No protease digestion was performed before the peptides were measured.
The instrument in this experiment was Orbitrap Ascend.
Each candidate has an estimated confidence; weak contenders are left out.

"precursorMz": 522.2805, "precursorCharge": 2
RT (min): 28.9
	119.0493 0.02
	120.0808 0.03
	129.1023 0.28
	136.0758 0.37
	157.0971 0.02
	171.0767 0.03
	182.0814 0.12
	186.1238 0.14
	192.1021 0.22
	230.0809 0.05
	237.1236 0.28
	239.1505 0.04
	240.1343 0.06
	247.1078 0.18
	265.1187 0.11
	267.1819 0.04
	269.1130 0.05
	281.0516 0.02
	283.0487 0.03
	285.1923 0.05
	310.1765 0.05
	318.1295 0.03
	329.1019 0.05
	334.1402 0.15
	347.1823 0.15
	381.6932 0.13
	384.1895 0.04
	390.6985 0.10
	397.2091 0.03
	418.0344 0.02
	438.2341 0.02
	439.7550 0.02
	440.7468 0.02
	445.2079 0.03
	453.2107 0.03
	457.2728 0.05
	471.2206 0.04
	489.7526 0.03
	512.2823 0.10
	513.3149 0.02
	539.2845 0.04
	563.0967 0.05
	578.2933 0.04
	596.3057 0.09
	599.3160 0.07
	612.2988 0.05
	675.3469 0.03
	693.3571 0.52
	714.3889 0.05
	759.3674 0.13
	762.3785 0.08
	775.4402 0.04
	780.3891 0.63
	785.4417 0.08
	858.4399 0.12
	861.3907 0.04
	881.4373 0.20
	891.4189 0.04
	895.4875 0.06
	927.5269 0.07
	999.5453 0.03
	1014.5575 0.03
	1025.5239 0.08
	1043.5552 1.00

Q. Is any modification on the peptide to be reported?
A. None.

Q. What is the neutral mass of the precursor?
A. 1042.546 Da, calculated as (m/z − 1.00728) × 2.

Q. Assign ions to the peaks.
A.
ion	m/z
Imm-F	120.0808
Imm-Y	136.0758
y1	182.0814
b2	186.1238
b3-H2O	267.1819
y2	269.1130
b3	285.1923
y3	397.2091
y5	612.2988
y6	759.3674
b7	775.4402
y7	858.4399
precursor	1043.5552

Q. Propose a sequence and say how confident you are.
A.
- GKVFSQKSY (99%)
Further peaks fit a co-eluting peptide: YTSPGTQKY, 2+, precursor 522.75. Ions: b2 265.1187, y2 310.1765, y3 438.2341, y4 539.2845, y5 596.3057, y6 693.3571, y7 780.3891, y8 881.4373